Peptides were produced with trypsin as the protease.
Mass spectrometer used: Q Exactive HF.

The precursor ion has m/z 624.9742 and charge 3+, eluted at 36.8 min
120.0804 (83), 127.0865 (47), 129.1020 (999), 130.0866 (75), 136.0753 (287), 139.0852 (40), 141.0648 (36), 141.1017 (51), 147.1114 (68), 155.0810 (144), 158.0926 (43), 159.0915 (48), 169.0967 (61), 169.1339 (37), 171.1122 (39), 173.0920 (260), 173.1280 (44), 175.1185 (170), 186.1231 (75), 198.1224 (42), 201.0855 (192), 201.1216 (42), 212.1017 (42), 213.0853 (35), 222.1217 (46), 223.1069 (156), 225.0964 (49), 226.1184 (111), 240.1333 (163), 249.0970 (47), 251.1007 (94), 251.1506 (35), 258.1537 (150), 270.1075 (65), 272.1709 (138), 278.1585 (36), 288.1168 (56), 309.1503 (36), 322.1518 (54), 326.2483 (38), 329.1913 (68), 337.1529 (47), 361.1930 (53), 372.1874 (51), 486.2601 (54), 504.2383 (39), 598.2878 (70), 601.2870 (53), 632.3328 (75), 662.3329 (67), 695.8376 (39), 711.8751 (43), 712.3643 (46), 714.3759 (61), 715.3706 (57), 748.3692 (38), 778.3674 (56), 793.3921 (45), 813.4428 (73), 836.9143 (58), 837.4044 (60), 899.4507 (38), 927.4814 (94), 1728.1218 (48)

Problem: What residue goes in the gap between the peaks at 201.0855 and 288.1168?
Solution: A residue mass of 87.0320, that of serine (S), matches the observed gap of 87.0313.

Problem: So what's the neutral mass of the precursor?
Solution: Take the m/z, subtract 1.00728, multiply what remains by 3, and you get 1871.901 Da.

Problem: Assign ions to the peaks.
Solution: 129.1020: y1-H2O, 136.0753: imm Y, 173.0920: a2, 201.0855: b2, 130.0866: y1-NH3, 632.3328: y5, 598.2878: y9++, 147.1114: y1, 662.3329: y10++, 270.1075: b3-H2O, 836.9143: y13++, 288.1168: b3, 793.3921: y12++, 711.8751: y11++

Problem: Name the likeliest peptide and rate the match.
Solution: AESYVKEYRDAEREK
Posterior probability: 99%
Other candidates: none

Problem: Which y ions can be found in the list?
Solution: y1, y5, y9, y10, y11, y12 and y13.